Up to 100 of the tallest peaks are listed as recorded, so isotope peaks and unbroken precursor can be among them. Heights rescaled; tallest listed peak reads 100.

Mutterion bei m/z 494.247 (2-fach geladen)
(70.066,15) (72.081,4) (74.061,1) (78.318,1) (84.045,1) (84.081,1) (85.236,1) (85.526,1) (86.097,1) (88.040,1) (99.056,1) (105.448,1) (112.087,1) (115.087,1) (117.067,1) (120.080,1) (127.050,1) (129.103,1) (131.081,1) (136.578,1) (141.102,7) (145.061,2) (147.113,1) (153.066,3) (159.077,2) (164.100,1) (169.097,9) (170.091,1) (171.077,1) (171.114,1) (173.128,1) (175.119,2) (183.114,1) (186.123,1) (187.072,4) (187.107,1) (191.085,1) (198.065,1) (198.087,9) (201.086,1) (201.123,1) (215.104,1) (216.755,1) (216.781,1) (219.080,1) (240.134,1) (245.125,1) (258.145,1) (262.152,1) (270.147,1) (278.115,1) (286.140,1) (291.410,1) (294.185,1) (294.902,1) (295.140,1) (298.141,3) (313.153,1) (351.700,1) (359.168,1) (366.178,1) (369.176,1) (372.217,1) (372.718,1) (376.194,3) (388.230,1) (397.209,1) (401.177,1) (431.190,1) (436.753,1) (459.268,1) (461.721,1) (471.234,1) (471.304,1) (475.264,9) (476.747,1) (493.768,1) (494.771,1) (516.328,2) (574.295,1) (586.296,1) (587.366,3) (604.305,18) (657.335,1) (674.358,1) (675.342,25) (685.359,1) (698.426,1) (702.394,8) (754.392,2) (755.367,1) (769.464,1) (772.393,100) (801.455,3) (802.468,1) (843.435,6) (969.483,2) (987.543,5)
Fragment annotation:
175.119: y1
262.152: y2
376.194: y3
475.264: y4
604.305: y5
675.342: y6
772.393: y7
843.435: y8
145.061: b2
313.153: b4
245.125: y2-NH3
359.168: y3-NH3
586.296: y5-H2O
657.335: y6-H2O
754.392: y7-H2O
755.367: y7-NH3
127.050: b2-H2O
198.087: b3-H2O
295.140: b4-H2O
366.178: b5-H2O
117.067: a2
131.081: int. SA-CO
141.102: int. AP-CO
159.077: int. SA
169.097: int. AP
201.086: int. AE
240.134: int. APA
298.141: int. PAE
369.176: int. APAE
397.209: int. PAEV
70.066: imm P
72.081: imm V
84.045: imm E-H2O
112.087: imm R-NH3
Assignment: GSAPAEVNSR
Assignment confidence: 0.99
PTMs: none | Elemental formula: C39H66N14O16 | Share of listed intensity explained: 81% | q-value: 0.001 | Protein match: Sodium/potassium/calcium exchanger 5 (SLC24A5, Q71RS6) | Location: 427-436 | Protein's organism: Homo sapiens | Precursor neutral mass: 986.479 Da | Order not shown by the fragments: G1-S2

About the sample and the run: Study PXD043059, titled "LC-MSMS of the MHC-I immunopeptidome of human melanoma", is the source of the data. Sample origin: Homo sapiens. The workflow contained no protease digestion step. MS used: orbitrap.